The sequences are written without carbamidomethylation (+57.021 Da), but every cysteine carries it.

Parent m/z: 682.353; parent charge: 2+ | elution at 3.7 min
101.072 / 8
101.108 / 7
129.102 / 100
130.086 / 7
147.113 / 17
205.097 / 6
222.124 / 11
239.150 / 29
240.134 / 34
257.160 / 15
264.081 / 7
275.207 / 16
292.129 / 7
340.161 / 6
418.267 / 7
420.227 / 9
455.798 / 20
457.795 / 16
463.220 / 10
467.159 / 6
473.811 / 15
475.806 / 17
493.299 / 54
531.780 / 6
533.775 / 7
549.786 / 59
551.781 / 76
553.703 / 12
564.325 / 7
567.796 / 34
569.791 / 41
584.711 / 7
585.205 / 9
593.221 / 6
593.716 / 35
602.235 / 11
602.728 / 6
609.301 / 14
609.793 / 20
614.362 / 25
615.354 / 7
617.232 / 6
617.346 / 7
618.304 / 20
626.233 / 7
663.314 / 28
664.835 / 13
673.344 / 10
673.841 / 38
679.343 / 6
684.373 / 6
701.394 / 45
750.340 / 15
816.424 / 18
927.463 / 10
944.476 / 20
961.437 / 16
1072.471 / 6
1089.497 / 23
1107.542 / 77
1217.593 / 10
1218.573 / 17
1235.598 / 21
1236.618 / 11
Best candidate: KQYQDSPNQKK, near certain, 99%
PTMs: none
Molecular formula: C58H94N18O20
Cleavages seen: 9 of 10
Protein: m7GpppN-mRNA hydrolase (DCP2, Q8IU60)
Position in protein: 324-334
Protein's organism: Homo sapiens
Neutral mass: 1362.691 Da
Order not shown by the fragments: P7-N8
Fragment annotation:
imm. Q 101.072
a1 101.108
y1-H2O 129.102
y1-NH3 130.086
y1 147.113
b2-H2O 239.150
b2-NH3 240.134
b2 257.160
y2 275.207
QY internal 292.129
PNQ internal 340.161
b3 420.227
b10²⁺ 609.301
y10-NH3²⁺ 609.793
y5 614.362
y10²⁺ 618.304
b5 663.314
p-H2O²⁺ 673.344
p-NH3²⁺ 673.841
y6-NH3 684.373
y6 701.394
b6 750.340
y7 816.424
y8 944.476
b8 961.437
b9-NH3 1072.471
b9 1089.497
y9 1107.542
b10 1217.593
y10-NH3 1218.573
y10 1235.598

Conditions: Derived from Homo sapiens. HLA class I complexes immunoaffinity purified from cells, peptides eluted; some samples SILAC labelled or SCX fractionated; LC-MS/MS on Q Exactive. The sample: strain: SUP-B15; material: cells; extract: HLA class I bound peptides (immunoprecipitation); method: Q Exactive. Fragmentation technique: HCD.